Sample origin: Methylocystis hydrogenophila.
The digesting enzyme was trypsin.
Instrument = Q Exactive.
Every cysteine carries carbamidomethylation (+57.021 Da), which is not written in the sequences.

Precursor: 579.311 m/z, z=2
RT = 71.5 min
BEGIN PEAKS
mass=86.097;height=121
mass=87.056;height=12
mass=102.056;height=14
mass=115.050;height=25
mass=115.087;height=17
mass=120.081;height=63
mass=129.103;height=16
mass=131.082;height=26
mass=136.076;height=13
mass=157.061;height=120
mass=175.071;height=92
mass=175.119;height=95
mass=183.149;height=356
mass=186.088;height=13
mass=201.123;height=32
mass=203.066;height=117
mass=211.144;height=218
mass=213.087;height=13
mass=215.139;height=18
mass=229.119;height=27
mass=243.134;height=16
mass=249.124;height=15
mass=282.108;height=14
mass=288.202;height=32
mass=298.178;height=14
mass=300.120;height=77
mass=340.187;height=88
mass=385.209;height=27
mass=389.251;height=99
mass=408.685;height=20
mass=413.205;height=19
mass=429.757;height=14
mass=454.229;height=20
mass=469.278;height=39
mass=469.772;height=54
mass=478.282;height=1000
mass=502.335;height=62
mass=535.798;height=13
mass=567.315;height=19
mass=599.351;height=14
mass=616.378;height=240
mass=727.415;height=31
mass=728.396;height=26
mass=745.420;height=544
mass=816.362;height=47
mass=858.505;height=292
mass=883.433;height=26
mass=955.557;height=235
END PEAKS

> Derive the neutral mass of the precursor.
Taking the proton mass 1.00728 off the m/z and then multiplying by 2 gives 1156.607 Da.

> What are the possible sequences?
SDPLENLTLR
Certainty: 99%
Other contenders: none in contention

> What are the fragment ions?
478.28 [y8++], 745.42 [y6], 183.15 [int. PL-CO], 858.51 [y7], 616.38 [y5], 955.56 [y8], 211.14 [int. PL], 86.10 [imm. L/I], 203.07 [b2], 389.25 [y3], 175.12 [y1], 175.07 [a2], 340.19 [int. PLE], 300.12 [b3], 502.34 [y4], 469.77 [y8-NH3++], 469.28 [y8-H2O++], 288.20 [y2], 727.42 [y6-H2O], 385.21 [a4], 728.40 [y6-NH3], 454.23 [int. PLEN], 567.32 [int. PLENL], 413.21 [b4], 215.14 [int. LT], 243.13 [int. LE], 102.06 [imm. E], 429.76 [y7++], 282.11 [b3-H2O], 599.35 [y5-NH3], 213.09 [int. DP], 535.80 [y9++], 87.06 [imm. N]

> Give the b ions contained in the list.
b2, b3 and b4.

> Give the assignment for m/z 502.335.
m/z 502.335 = y4; the last 4 residues (LTLR), charge 1+.